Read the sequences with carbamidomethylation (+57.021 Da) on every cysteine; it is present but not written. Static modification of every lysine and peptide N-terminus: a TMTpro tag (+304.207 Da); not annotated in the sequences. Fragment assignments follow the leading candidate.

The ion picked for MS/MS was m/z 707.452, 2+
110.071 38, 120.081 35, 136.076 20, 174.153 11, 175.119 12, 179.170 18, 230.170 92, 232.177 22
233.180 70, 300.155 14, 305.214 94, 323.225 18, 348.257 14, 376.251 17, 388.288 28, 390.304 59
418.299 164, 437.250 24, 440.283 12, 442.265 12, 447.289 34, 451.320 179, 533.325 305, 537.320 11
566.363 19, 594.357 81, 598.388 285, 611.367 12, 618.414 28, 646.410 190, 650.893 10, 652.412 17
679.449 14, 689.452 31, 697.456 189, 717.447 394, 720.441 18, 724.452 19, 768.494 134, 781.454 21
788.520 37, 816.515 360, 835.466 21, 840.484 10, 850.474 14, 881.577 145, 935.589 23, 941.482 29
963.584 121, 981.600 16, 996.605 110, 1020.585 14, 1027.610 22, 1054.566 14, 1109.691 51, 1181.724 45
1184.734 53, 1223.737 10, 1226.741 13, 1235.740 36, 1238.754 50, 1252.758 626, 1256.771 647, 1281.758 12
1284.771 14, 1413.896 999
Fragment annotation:
mz,ion
451.320,y1 +K
598.388,y2 +F
697.456,y3 +V
768.494,y4 +A
881.577,y5 +L
996.605,y6 +D
418.299,b1 +L
533.325,b2 +D
646.410,b3 +L
717.447,b4 +A
816.515,b5 +V
963.584,b6 +F
679.449,y3-H2O
390.304,a1
618.414,a3
689.452,a4
788.520,a5
935.589,a6
1413.896,precursor
300.155,int DLA
120.081,imm F
305.214,cleaved tag
Best hit: LDLAVFK - firm, 99%
Mods: only the fixed ones
Explained intensity: 63%
Backbone bonds with an ion: 6 of 6
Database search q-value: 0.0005
Taxon: Rattus norvegicus
Order not fixed by the main ion series: none

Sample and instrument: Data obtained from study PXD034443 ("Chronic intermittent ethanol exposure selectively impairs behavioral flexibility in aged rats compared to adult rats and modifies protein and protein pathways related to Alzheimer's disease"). The sample was prepared from Rattus norvegicus. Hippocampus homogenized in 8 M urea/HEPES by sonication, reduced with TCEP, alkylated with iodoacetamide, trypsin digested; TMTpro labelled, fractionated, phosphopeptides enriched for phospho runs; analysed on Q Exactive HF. Experimental condition: material: hippocampus; time: aged (70 weeks old at start); tmt mix: ethanol gavage and water gavage rats; fraction: 5. Digest: trypsin. What were the spectra measured on? Q Exactive HF.